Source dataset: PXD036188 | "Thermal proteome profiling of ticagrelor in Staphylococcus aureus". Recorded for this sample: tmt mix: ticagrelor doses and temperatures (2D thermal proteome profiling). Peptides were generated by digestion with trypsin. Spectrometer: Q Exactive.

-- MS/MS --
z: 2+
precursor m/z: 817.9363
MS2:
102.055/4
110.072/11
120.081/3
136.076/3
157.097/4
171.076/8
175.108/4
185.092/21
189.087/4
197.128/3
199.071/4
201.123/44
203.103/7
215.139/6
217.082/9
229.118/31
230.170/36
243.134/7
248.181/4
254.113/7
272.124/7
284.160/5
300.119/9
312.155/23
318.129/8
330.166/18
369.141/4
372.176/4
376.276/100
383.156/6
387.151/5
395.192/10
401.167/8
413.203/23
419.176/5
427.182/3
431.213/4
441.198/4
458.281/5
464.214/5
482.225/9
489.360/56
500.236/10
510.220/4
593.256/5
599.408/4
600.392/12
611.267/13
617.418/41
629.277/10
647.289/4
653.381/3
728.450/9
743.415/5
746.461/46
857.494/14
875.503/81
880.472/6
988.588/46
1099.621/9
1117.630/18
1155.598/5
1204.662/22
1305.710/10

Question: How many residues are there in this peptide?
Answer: Peptide length = 12 residues.

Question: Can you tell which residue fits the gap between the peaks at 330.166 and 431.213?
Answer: It works out to 101.047, which fits threonine (T) (residue mass 101.048).

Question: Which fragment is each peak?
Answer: y1 +K[+229.1629] 376.276, y2 +I 489.360, y3 +Q 617.418, y4 +E 746.461, y5 +E 875.503, y6 +I 988.588, y7 +E 1117.630, y8 +S 1204.662, y9 +T 1305.710, b2 +DL 229.118, b3 +T 330.166, b4 +T 431.213, b6 +SE 647.289, y3-18 599.408, y3-17 600.392, y4-18 728.450, y5-18 857.494, y7-18 1099.621, b3-18 312.155, b4-18 413.203, b5-18 500.236, b6-18 629.277, a2 201.123, TS-18 internal 171.076, TT-28 internal 175.108, TT-18 internal 185.092, TS internal 189.087, LT-18 internal 197.128, SE-18 internal 199.071, TT internal 203.103, LT internal 215.139, SE internal 217.082, EI internal 243.134, TSE-18 internal 300.119, TSE internal 318.129, EEQ-18 internal 369.141, EIE internal 372.176, EEQ internal 387.151, TTSE internal 419.176, E immonium 102.055, cleaved tag 230.170

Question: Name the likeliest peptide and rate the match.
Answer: DLTTSEIEEQIK[+229.1629] (99%)

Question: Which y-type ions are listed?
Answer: y1, y2, y3, y4, y5, y6, y7, y8 and y9.

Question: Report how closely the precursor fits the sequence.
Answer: Calculated m/z 817.9379 implies an error of -2.0 ppm.

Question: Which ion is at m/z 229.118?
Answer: m/z 229.118 is due to b2, that is, the first 2 residues (DL), charge 1+.